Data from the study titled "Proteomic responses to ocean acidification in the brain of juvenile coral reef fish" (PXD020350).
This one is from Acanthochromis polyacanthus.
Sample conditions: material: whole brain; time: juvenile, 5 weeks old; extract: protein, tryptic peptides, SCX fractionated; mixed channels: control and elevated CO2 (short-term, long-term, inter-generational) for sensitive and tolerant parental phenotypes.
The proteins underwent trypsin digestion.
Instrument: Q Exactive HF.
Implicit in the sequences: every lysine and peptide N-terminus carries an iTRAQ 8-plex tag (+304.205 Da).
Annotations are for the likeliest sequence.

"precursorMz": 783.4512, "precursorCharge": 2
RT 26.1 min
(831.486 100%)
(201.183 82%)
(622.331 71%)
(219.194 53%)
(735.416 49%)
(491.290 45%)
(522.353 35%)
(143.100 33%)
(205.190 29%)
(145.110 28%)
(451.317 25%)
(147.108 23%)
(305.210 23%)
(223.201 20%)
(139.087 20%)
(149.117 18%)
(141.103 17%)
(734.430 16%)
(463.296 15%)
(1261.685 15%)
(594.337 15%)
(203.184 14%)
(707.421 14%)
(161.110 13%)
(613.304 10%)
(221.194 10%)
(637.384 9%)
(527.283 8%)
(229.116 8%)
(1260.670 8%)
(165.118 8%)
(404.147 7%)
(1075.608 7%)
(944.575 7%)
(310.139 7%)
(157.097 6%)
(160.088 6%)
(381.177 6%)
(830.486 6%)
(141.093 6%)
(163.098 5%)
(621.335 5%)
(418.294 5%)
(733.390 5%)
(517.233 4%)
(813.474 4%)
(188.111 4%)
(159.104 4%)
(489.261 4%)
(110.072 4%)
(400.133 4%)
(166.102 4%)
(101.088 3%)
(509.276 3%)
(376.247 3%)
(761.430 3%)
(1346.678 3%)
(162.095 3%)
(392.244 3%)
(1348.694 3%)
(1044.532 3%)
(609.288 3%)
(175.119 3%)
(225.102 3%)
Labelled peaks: {"451.317": "y1", "522.353": "y2", "637.384": "y3", "734.430": "y4", "831.486": "y5", "944.575": "y6", "1075.608": "y7", "491.290": "b1", "622.331": "b2", "735.416": "b3", "813.474": "y5-H2O", "463.296": "a1", "594.337": "a2", "707.421": "a3", "310.139": "int PPD", "381.177": "int PPDA", "305.210": "tag ion"}
Leading candidate: WMIPPDAK
Probability: 0.99
Modifications: only the fixed ones
Elemental formula: C59[13C]14H116N16[15N]2O17S
Theoretical neutral mass: 1564.8897 Da
Error: -1.2 ppm
Observed mass: 1564.888 Da